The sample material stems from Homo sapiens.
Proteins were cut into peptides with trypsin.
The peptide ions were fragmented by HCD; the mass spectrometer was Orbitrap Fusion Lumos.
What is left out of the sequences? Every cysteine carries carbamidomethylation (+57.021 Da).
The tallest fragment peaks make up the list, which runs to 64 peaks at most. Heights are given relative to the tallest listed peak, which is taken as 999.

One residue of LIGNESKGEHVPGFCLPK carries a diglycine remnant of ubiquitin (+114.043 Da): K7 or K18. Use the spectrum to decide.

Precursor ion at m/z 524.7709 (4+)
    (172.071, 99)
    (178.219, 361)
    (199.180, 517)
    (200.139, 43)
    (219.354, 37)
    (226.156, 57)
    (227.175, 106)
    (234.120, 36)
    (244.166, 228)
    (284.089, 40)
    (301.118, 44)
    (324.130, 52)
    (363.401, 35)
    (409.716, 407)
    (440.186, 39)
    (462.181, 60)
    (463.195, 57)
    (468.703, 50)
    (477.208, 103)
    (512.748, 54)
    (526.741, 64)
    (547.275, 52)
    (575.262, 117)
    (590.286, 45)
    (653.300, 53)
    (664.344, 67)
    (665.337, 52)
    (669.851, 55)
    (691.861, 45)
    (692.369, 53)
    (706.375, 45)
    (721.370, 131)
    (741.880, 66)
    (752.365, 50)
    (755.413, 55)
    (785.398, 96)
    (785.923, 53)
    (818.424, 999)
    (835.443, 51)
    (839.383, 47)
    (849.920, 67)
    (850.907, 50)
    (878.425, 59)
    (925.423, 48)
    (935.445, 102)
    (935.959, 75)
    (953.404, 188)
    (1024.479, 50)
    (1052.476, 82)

Checked against y2 at 244.166, y7(2+) at 409.716 and y7 at 818.424: K7 fits, no fit for K18. The modification is located at K7, i.e. LIGNESK[GG]GEHVPGFCLPK.

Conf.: 99%
Fragment annotation: {"GN internal": 172.071, "a2": 199.180, "y2-H2O": 226.156, "b2": 227.175, "y2": 244.166, "GEH internal": 324.130, "y7(2+)": 409.716, "PGFC internal": 462.181, "b9-H2O(2+)": 512.748, "PGFCL internal": 575.262, "b10(2+)": 590.286, "y5": 664.344, "y6": 721.370, "y12(2+)": 741.880, "y13(2+)": 785.398, "y7": 818.424, "y14(2+)": 849.920, "y16(2+)": 935.445}